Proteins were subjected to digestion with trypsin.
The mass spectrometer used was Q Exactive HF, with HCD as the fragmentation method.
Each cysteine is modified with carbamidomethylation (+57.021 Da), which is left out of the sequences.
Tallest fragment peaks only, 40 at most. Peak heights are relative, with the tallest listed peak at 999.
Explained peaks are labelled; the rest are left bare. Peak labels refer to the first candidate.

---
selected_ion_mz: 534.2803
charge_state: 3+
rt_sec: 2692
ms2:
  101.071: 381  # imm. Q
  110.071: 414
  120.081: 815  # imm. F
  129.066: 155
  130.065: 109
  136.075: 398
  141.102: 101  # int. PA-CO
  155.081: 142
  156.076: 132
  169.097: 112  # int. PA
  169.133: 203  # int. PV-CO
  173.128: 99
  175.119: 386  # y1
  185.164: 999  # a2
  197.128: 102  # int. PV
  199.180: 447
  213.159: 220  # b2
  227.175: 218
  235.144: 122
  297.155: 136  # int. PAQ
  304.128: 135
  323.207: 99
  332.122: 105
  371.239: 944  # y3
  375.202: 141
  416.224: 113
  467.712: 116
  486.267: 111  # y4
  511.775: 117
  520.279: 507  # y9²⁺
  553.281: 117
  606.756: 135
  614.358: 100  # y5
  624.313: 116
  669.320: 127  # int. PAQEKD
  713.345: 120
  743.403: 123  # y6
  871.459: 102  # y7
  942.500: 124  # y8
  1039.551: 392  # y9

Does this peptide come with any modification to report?
No reportable modification.

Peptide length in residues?
14 residues.

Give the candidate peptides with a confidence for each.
{"LVDSFPAQEKDPVR": 0.99}

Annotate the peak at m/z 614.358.
m/z 614.358 represents y5, namely the last 5 residues (KDPVR), charge 1+.

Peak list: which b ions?
b2.

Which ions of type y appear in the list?
y1, y3, y4, y5, y6, y7, y8 and y9.